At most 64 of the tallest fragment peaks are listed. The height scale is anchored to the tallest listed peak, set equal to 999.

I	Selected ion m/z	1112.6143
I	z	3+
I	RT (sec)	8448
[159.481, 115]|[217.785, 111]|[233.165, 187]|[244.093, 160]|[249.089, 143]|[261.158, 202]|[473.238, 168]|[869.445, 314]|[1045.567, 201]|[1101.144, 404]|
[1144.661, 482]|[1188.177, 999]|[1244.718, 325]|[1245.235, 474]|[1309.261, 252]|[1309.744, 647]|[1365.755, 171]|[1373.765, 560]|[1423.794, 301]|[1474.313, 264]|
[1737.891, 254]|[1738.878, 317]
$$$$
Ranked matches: {"LFETVEELSSPLTAHVTGRIPLWLTGSLLR": 0.60}
Peak labels: y20++ = 1101.14, y21++ = 1144.66, y22++ = 1188.18, y23++ = 1244.72, y25++ = 1373.77, b2+ = 261.16, b4-H2O+ = 473.24, a2+ = 233.17

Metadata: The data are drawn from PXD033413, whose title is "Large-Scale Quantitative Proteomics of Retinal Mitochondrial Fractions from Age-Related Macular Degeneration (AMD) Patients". The analysed material came from Homo sapiens. The sample: material: retinal pigment epithelium, organelle-enriched fraction; clinical group: early AMD (Minnesota Grading System stage 2). Digest: trypsin. Source instrument: Orbitrap Fusion Lumos.